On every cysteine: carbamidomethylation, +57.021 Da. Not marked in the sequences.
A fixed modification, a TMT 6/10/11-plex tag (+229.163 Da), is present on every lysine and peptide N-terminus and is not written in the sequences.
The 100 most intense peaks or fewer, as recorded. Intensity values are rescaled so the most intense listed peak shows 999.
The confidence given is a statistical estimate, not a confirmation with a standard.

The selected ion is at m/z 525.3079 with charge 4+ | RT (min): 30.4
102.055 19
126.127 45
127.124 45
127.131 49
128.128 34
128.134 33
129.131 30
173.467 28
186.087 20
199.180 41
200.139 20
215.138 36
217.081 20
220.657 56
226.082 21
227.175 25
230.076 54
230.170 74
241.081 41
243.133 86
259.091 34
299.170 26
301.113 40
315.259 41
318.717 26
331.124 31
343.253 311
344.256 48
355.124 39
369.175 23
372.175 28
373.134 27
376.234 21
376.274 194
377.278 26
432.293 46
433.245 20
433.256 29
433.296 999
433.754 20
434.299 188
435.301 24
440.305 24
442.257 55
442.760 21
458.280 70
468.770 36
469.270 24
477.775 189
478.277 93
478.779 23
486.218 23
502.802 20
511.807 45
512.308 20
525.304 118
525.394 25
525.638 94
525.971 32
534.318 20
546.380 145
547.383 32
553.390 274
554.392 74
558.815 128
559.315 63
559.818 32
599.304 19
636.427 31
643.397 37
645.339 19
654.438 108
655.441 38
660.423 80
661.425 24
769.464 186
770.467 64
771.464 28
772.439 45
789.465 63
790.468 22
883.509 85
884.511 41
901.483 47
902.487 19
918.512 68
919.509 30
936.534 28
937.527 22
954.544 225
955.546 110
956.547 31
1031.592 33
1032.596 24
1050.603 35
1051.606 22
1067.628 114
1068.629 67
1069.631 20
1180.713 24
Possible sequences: {"IPLTDNAIIEENLGK": "secure"}
PTMs: only the fixed ones
Calculated mass: 2097.2087 Da
Precursor error: -3.0 ppm
Bonds covered: 14 of 14
Neutral mass: 2097.202 Da
Labelled peaks:
imm E: 102.055
reporter: 126.127
reporter: 127.124
reporter: 127.131
reporter: 128.128
reporter: 128.134
reporter: 129.131
int NA: 186.087
int II-CO: 199.180
int LT: 215.138
int TD: 217.081
int II: 227.175
int DN: 230.076
tag ion: 230.170
int EE-H2O: 241.081
int IE: 243.133
int EE: 259.091
int NAI: 299.170
int DNA: 301.113
a1: 315.259
int TDN: 331.124
b1: 343.253
b1 iso1: 344.256
int EEN-H2O: 355.124
int IEE: 372.175
int EEN: 373.134
y1: 376.274
y1 iso1: 377.278
y2: 433.296
y2 iso1: 434.299
y2 iso2: 435.301
b2: 440.305
int IEEN: 486.218
y3: 546.380
y3 iso1: 547.383
b3: 553.390
b3 iso1: 554.392
b4-H2O: 636.427
y4-NH3: 643.397
b4: 654.438
b4 iso1: 655.441
y4: 660.423
y4 iso1: 661.425
b5: 769.464
b5 iso1: 770.467
b5 iso2: 771.464
y5-NH3: 772.439
y5: 789.465
y5 iso1: 790.468
b6: 883.509
b6 iso1: 884.511
y6-NH3: 901.483
y6-NH3 iso1: 902.487
y6: 918.512
y6 iso1: 919.509
b7-H2O: 936.534
b7: 954.544
b7 iso1: 955.546
b7 iso2: 956.547
y7: 1031.592
y7 iso1: 1032.596
b8-NH3: 1050.603
b8-NH3 iso1: 1051.606
b8: 1067.628
b8 iso1: 1068.629
b8 iso2: 1069.631
b9: 1180.713

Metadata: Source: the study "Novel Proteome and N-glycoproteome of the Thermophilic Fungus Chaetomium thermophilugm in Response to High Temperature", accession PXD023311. The material is from Thermochaetoides thermophila. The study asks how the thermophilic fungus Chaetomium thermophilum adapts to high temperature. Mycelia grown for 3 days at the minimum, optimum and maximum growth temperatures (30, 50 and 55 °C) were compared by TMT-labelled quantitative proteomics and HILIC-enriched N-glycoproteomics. Sample details: strain: CGMCC 3.17990; material: mycelium; medium: CCM medium; time: 3 days growth; temperature: 30, 50 and 55 °C mixed in one TMT set; fraction: 18. Digest: trypsin. Tandem mass spectra were obtained on Q Exactive Plus by means of HCD fragmentation.